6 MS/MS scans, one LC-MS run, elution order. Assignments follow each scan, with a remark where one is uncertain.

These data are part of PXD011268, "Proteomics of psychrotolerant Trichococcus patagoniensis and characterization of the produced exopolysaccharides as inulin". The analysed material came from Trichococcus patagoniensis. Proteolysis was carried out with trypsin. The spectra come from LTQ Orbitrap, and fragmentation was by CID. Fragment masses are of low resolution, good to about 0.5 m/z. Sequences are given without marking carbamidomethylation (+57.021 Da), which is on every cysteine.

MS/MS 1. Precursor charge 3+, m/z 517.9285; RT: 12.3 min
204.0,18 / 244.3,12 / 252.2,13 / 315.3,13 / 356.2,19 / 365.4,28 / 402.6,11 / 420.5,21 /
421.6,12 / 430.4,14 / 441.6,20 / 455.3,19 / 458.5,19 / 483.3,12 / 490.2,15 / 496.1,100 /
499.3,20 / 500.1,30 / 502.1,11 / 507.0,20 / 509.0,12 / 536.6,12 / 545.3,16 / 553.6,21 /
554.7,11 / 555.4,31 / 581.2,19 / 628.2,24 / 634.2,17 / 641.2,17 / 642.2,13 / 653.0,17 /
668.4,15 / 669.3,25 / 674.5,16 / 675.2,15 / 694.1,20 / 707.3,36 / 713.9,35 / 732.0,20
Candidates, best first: unidentified
Neutral mass: 1550.764 Da

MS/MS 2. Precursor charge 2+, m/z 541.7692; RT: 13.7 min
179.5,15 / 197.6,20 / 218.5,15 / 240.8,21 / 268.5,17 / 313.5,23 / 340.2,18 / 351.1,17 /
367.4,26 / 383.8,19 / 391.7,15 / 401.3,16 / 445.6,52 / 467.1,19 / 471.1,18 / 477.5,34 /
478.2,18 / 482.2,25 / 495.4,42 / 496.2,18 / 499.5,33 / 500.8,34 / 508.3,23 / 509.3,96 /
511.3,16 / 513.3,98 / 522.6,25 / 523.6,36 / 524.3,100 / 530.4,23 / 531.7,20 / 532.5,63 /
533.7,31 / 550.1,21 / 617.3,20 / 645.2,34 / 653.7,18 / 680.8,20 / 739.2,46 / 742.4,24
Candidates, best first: not identified
Neutral mass: 1081.524 Da

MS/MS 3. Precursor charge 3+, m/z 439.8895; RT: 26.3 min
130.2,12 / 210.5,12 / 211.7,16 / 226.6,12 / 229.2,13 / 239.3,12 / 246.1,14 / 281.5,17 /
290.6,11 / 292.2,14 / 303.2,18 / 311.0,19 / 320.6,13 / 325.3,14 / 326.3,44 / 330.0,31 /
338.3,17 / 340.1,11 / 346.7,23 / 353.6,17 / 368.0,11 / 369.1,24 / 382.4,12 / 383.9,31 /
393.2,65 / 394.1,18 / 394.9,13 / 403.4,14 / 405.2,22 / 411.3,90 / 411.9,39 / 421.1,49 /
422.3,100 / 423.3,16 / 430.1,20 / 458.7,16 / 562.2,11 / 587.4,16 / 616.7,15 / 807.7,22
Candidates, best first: unknown
Neutral mass: 1316.647 Da

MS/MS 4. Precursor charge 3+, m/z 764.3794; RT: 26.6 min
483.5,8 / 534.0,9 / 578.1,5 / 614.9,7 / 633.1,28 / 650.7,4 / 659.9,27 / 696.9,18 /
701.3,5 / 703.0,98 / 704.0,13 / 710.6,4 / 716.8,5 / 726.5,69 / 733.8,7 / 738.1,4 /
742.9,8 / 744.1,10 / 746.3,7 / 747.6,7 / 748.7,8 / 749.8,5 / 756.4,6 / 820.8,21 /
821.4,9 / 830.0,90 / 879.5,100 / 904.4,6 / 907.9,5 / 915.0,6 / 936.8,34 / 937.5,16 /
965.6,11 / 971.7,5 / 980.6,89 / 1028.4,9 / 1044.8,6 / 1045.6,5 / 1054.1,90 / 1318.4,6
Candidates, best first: not identified
Neutral mass: 2290.116 Da

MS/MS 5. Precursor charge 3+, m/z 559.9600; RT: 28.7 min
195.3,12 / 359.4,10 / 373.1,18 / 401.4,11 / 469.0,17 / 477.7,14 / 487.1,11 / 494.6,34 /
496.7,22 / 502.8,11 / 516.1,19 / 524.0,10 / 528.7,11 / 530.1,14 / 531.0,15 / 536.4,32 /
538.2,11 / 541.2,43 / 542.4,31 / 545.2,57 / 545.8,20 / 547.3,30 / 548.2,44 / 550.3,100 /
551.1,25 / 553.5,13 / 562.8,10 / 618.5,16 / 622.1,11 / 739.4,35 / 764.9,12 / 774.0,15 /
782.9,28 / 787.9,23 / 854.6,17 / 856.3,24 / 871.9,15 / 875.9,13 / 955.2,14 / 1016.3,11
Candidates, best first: no reliable match
Neutral mass: 1676.858 Da

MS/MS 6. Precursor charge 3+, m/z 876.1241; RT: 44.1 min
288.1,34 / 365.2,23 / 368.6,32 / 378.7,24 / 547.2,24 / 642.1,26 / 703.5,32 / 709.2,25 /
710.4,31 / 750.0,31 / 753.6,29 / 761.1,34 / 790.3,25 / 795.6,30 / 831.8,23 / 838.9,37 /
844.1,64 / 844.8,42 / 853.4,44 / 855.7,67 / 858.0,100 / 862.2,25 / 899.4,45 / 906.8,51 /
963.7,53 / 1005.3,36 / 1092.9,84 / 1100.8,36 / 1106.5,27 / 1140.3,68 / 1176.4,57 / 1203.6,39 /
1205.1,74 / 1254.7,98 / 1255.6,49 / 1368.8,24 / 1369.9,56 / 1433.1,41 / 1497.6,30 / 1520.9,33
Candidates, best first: no confident match
Neutral mass: 2625.350 Da